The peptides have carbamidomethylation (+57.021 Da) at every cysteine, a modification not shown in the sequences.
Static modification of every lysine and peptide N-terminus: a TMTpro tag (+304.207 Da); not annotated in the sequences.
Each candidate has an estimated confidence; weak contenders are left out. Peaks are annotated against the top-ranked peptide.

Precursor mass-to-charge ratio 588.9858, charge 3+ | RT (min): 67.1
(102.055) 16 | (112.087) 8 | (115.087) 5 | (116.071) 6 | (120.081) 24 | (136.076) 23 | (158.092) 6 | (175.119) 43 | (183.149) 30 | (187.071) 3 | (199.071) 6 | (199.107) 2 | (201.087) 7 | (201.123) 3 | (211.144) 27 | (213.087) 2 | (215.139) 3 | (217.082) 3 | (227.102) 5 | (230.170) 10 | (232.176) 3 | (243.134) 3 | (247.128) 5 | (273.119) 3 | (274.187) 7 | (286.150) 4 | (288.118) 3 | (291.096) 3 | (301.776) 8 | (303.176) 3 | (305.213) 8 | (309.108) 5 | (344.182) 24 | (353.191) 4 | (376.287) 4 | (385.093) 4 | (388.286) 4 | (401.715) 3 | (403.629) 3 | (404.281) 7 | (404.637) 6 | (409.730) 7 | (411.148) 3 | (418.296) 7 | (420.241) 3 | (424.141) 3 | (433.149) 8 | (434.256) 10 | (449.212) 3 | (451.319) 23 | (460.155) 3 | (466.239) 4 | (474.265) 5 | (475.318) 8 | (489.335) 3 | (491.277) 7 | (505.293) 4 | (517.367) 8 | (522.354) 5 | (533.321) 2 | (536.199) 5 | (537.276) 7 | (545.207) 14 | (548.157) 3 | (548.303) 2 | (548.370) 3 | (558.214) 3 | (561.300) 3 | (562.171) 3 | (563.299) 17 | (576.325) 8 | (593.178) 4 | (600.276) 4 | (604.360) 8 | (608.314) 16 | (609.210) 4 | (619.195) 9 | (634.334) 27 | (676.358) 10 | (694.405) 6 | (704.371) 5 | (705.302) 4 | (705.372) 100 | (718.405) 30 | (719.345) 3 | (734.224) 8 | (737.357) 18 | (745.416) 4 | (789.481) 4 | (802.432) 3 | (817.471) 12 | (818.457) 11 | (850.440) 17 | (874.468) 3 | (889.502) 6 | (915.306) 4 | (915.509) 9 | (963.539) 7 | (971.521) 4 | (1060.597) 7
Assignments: 102.055 imm. E | 112.087 imm. R-NH3 | 136.076 imm. Y | 158.092 y1-NH3 | 175.119 y1 | 286.150 y2-NH3 | 303.176 y2 | 305.213 cleaved tag | 434.256 b1 | 449.212 y3-NH3 | 466.239 y3 | 537.276 y4 | 563.299 b2 | 608.314 y5 | 634.334 b3 | 705.372 b4 | 719.345 y6-H2O | 737.357 y6 | 802.432 b5 | 850.440 y7 | 915.509 b6
ID: EEAAPLIEAAYQR 0.99
PTMs: only the fixed ones
Molecular formula: C72[13C]7H126N18[15N]2O25
Calculated monoisotopic mass: 1763.9379 Da
Mass error: -1.3 ppm
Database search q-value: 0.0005

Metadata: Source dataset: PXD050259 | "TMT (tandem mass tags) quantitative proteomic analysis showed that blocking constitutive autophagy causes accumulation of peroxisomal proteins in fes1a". The material is from Arabidopsis thaliana. Sample conditions: material: seedlings; medium: MS solid medium. Digestion of the proteins employed trypsin. Run on Q Exactive HF, fragmented with HCD.